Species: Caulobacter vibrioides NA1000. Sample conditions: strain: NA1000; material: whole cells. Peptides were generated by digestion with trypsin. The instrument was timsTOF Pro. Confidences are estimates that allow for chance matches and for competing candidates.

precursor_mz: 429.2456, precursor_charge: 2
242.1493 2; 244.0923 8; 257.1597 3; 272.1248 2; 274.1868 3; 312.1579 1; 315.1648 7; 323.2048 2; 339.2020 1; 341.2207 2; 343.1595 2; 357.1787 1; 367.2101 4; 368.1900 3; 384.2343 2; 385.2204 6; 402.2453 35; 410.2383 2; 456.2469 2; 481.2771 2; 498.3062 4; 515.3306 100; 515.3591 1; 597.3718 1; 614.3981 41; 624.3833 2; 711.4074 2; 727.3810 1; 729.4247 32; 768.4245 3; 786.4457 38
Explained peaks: 274.1868 [y2 +VR], 402.2453 [y3 +Q], 515.3306 [y4 +I], 614.3981 [y5 +V], 729.4247 [y6 +D], 786.4457 [y7 +G], 244.0923 [b3 +AGD], 343.1595 [b4 +V], 456.2469 [b5 +I], 257.1597 [y2-NH3], 384.2343 [y3-H2O], 385.2204 [y3-NH3], 498.3062 [y4-NH3], 597.3718 [y5-NH3], 711.4074 [y6-H2O], 315.1648 [a4], 242.1493 [internal IQ], 272.1248 [internal GDV], 341.2207 [internal VIQ]
What it could be: {"AGDVIQVR": 0.99}
Mods: none
Chemical formula: C36H64N12O12
Explained intensity: 93%
Bond coverage: 6 of 7
Neutral mass: 856.477 Da
Order taken from the database: V7-R8